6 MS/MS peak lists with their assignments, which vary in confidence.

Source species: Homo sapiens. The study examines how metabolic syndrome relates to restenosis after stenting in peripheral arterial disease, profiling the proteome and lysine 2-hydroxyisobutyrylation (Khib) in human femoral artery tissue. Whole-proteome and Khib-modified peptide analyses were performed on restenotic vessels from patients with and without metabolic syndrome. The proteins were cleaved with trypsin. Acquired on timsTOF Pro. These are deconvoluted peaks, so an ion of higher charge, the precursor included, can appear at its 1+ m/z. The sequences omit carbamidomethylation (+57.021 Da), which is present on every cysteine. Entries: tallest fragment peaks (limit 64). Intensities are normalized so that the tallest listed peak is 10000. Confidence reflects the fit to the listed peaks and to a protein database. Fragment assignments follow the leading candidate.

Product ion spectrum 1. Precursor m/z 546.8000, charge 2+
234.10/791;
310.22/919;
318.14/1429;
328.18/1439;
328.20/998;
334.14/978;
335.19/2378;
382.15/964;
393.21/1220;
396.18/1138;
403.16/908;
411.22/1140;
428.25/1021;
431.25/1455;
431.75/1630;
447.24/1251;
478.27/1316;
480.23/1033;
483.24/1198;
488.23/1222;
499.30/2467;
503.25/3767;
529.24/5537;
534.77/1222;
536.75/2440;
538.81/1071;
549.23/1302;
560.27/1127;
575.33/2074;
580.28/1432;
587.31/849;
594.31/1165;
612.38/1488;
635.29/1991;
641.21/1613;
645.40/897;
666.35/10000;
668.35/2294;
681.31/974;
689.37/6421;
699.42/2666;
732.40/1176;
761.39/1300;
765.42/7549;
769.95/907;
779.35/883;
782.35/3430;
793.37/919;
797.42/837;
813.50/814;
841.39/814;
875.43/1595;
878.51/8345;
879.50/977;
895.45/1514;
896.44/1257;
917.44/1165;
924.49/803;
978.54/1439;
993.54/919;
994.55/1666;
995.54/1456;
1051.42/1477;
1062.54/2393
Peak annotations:
335.19 y3
666.35 y6
765.42 y7
878.51 y8
993.54 y9
431.25 y8-NH3++
Best candidate: VDLVTMVTSK [0.75]

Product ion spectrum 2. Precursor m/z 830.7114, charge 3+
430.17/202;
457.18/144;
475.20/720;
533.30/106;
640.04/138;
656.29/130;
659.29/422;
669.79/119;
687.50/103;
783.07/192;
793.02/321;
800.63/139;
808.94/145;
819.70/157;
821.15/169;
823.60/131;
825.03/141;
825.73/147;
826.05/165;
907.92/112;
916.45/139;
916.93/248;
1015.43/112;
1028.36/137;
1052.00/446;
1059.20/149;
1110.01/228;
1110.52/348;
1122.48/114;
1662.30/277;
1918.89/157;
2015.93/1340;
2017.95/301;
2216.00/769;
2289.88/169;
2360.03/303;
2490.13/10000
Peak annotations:
533.30 y4
916.45 y16++
1918.89 y17
2015.93 y18
1052.00 y19++
793.02 y21+++
475.20 b4
659.29 b6
1015.43 b9
907.92 y16-NH3++
2360.03 y21-NH3
457.18 b4-H2O
825.03 precursor-NH3+++
2490.13 precursor
Best candidate: LCNSPSPQMNGKPCEGEARETK [0.90]
Backbone bonds with an ion: 7 of 21

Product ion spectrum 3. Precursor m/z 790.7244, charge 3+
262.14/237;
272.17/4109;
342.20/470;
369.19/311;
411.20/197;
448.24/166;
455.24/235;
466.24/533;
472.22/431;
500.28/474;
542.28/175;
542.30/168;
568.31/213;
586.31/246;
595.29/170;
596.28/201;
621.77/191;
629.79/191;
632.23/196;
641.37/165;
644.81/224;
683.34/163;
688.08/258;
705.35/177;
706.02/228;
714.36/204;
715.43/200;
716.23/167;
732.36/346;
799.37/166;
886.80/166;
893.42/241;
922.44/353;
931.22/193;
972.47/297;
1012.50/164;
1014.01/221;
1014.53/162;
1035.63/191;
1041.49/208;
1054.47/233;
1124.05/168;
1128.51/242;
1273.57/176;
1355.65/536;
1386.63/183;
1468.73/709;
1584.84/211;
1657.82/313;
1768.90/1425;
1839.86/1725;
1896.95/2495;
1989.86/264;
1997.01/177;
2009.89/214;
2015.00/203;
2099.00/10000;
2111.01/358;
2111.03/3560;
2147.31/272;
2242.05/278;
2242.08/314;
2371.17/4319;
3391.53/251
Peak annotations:
272.17 y2
1657.82 y13
893.42 y14++
2111.01 y17
2242.05 y18
472.22 b4
2099.00 b17
369.19 y3-H2O
1041.49 b17-NH3++
466.24 int. PPRD
Best candidate: KMPDLQLDWTFEEPPRDPR [0.80]

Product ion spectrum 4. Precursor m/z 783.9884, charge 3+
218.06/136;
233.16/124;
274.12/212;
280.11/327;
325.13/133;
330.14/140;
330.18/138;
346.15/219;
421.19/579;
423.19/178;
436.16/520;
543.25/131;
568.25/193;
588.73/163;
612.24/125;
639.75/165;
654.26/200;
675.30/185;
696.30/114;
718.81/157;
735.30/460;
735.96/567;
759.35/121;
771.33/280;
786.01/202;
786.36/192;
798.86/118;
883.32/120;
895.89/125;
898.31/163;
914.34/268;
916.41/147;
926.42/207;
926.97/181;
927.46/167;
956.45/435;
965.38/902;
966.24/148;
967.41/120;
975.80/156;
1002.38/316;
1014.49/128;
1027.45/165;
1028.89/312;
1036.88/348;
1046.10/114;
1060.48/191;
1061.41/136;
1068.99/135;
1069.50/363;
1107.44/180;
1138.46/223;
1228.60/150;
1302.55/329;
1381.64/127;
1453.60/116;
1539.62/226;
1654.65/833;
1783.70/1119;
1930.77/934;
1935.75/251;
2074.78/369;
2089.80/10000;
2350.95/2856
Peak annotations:
914.34 y7
1138.46 y9
1539.62 y12
1654.65 y13
965.38 y15++
2089.80 y16
421.19 b3
568.25 b4
675.30 b10++
718.81 b11++
654.26 y10-NH3++
883.32 y14-NH3++
1036.88 y16-NH3++
233.16 a2
436.16 int. CFQ
Best candidate: FICFQDSQWHSECFNCGK [0.90]
Backbone bonds with an ion: 8 of 17

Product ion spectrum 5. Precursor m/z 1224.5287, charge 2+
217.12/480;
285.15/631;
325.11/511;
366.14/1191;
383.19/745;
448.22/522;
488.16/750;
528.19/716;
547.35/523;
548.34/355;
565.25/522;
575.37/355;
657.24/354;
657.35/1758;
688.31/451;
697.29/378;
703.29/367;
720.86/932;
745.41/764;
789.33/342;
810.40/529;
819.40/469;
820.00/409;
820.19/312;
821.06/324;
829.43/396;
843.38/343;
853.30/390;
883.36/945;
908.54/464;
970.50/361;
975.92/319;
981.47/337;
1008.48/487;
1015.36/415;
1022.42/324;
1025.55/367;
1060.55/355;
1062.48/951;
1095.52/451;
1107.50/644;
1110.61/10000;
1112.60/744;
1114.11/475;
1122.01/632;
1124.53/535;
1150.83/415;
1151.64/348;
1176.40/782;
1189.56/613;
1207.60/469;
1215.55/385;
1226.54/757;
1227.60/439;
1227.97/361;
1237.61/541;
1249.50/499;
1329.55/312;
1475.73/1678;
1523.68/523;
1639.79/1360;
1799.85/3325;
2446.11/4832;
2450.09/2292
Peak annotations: no assignments
Best candidate: no peptide assigned

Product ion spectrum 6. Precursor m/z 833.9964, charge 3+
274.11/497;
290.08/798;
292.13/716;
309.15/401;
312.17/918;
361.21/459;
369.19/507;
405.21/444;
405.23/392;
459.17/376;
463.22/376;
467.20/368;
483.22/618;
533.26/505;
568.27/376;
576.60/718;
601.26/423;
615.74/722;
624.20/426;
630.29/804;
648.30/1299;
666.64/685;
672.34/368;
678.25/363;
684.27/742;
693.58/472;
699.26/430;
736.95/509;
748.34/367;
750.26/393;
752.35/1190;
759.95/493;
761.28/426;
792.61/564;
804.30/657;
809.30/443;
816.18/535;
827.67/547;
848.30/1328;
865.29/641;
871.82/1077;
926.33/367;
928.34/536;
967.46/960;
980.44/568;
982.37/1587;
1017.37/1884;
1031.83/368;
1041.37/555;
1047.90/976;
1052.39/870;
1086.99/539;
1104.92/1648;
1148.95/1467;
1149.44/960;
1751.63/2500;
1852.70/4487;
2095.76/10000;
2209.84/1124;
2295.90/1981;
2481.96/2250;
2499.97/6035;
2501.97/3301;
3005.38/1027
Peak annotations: no assignments
Best candidate: no reliable match